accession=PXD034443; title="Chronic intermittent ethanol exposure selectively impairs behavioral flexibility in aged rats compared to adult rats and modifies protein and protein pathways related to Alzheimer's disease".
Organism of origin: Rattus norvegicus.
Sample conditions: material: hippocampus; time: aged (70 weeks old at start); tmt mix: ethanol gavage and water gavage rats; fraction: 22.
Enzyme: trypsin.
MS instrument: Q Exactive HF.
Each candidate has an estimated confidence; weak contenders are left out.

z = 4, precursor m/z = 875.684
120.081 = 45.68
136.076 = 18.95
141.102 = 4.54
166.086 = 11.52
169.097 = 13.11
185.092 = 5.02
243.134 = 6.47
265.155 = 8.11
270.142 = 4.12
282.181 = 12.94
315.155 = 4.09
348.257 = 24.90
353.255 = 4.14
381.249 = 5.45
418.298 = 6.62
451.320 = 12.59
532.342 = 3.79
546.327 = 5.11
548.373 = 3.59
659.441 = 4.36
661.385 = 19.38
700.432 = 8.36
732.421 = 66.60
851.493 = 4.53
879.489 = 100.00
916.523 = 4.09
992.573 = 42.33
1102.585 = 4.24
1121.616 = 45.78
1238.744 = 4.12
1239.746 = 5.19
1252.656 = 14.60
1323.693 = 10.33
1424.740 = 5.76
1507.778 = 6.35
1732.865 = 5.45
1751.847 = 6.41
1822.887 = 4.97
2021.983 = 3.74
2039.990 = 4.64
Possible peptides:
#1 [TMTpro]-INEAFIEMATTEDAQAAVDYYTTTPALVF [0.99]
Modified residues: a TMTpro tag on the N-terminus | Formula: C152[13C]7H240N32[15N]2O52S | Backbone bonds with an ion: 14 of 28 | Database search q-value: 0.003 | Protein: Matrin-3 (Matr3, P43244) | Protein positions: 434-462 | Precursor neutral mass: 3498.707 Da | Cleavage: one end was not made by the enzyme | Order taken from the database: T11-A16, A17-T24, P25-L27
Marked peaks: 120.081 is immonium F, 136.076 is immonium Y, 141.102 is int(PA-CO), 166.086 is y(1), 169.097 is int(PA), 243.134 is int(IE), 265.155 is y(2), 282.181 is int(PAL), 381.249 is int(PALV), 418.298 is b(1), 532.342 is b(2), 546.327 is y(5), 661.385 is b(3), 732.421 is b(4), 851.493 is a(5), 879.489 is b(5), 992.573 is b(6), 1121.616 is b(7), 1252.656 is b(8), 1323.693 is b(9), 1424.740 is b(10), 1507.778 is b(11)-H2O, 1751.847 is b(13)-H2O, 1822.887 is b(14)-H2O, 2021.983 is b(16)-H2O, 2039.990 is b(16)